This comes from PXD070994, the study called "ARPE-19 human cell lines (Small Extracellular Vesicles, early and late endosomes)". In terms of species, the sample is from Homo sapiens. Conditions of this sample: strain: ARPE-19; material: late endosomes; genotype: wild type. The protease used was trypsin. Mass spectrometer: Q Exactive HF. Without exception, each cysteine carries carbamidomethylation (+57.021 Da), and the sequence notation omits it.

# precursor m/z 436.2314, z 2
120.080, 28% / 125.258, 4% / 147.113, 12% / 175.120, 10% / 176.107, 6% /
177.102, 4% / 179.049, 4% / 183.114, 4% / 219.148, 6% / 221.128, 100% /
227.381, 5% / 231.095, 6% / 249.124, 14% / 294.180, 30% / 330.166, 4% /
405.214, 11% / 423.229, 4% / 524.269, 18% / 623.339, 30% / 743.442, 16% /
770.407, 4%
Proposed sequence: TFVTEFK
Chance of being right: 0.99
Chemical formula: C42H62N8O12 | Calculated mass: 870.4487 Da | Matched intensity: 82% | Protein's organism: Homo sapiens | Neutral mass: 870.448 Da
Peaks accounted for: 221.128 -> a2 | 294.180 -> y2 | 623.339 -> y5 | 120.080 -> Imm-F | 524.269 -> y4 | 249.124 -> b2 | 147.113 -> y1 | 405.214 -> y3-H2O | 231.095 -> internal TE | 423.229 -> y3 | 770.407 -> y6 | 330.166 -> internal VTE